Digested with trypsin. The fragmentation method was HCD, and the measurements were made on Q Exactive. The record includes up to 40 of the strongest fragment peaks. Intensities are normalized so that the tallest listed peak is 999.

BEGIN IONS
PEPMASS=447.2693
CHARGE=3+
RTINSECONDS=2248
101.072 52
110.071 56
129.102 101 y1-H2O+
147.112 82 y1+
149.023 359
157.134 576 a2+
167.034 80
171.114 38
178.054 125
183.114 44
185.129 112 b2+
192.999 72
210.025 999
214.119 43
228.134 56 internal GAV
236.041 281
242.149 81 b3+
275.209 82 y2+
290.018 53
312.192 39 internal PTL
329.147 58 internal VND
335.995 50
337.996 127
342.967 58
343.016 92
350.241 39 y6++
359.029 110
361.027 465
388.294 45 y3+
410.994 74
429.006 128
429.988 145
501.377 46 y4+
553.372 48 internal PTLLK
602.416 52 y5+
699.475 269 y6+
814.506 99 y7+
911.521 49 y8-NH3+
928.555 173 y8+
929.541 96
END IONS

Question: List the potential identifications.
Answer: ALGAVNDPTLLKK
Probability: 99%

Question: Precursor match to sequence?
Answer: The error is -0.8 ppm relative to the theoretical m/z of 447.2696.

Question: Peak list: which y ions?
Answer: y1, y2, y3, y4, y5, y6, y7 and y8.

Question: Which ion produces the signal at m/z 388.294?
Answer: Peak at m/z 388.294, assigned y3+: the last 3 residues (LKK), charge 1+.

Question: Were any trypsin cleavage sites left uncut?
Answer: 1; cleavage was missed after K12.